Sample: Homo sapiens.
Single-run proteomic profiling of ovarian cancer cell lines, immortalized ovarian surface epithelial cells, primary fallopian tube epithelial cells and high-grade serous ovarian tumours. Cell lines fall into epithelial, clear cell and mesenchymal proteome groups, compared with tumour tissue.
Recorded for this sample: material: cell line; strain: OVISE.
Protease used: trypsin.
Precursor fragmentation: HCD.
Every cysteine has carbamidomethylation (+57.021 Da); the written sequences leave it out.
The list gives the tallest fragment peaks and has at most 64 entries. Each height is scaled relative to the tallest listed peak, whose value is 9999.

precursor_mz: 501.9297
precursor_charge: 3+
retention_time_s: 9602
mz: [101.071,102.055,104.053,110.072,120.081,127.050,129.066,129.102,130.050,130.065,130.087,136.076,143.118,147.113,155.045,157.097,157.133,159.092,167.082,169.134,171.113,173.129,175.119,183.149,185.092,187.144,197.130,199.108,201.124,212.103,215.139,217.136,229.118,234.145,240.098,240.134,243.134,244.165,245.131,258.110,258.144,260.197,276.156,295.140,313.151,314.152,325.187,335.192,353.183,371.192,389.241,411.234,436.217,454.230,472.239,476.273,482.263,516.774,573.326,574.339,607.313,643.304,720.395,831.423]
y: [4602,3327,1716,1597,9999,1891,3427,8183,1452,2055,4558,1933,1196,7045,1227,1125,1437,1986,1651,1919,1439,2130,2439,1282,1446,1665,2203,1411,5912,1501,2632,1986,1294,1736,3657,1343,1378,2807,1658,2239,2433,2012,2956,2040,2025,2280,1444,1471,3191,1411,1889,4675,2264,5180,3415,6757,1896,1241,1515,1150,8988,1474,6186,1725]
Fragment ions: {"147.113": "y1 +K", "276.156": "y2 +E", "389.241": "y3 +L", "476.273": "y4 +S", "607.313": "y5 +M", "720.395": "y6 +I", "516.774": "y9^2+ +PSQ", "258.110": "b2 +EQ", "371.192": "b3 +L", "472.239": "b4 +T", "129.102": "y1-H2O", "130.087": "y1-NH3", "258.144": "y2-H2O", "831.423": "y7-NH3", "240.098": "b2-H2O", "353.183": "b3-H2O", "454.230": "b4-H2O", "102.055": "a1", "295.140": "PSQ-H2O internal", "313.151": "PSQ internal", "101.071": "immonium Q", "104.053": "immonium M"}
First choice: EQLTPSQIMSLEK [99%]
Molecular formula: C64H110N16O23S; Calculated monoisotopic mass: 1502.7650 Da; Mass error: +1.5 ppm; Source protein: Transcription factor A, mitochondrial (TFAM, Q00059); Species: Homo sapiens; Precursor neutral mass: 1502.767 Da